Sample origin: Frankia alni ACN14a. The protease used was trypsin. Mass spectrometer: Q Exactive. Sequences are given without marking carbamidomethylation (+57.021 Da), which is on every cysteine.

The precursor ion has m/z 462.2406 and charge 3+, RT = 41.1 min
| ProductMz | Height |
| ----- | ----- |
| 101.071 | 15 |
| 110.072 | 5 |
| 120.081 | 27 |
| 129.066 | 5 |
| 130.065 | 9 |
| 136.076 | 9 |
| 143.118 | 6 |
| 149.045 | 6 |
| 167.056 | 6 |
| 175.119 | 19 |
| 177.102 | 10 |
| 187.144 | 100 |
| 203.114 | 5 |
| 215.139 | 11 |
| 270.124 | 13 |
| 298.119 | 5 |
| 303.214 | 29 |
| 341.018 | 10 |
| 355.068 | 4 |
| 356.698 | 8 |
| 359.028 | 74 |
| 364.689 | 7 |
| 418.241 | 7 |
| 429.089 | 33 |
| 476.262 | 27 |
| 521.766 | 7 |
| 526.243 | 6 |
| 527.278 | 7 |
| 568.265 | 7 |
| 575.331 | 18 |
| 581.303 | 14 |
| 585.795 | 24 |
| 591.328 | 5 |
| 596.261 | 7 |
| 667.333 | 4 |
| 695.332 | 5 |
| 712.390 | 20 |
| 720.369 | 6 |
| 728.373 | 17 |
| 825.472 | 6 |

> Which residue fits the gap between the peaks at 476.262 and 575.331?
The residue mass of valine (V) is 99.068, which matches the gap of 99.069.

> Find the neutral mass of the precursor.
1383.700 Da, i.e. (m/z − 1.00728) × 3.

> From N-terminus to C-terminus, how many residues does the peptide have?
Its length is 13 residues.

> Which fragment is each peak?
a2 at 187.144, y4 at 476.262, immonium F at 120.081, y11 2+ at 585.795, y6 at 712.390, y1 at 175.119, y5 at 575.331, internal-GA-CO at 101.071, b2 at 215.139, y6 2+ at 356.698, y9 2+ at 521.766, y7 at 825.472, immonium H at 110.072, internal-GA at 129.066

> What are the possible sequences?
1. TIGAGCLHVGPFR - 90%

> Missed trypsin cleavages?
It has none.

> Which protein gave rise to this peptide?
Metallo-beta-lactamase domain-containing protein (FRAAL1504, Q0RQL4), residues 95 to 107.

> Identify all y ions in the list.
y1, y4, y5, y6, y7, y9 and y11.

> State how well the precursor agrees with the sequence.
Calculated m/z: 462.2433; error: -5.9 ppm.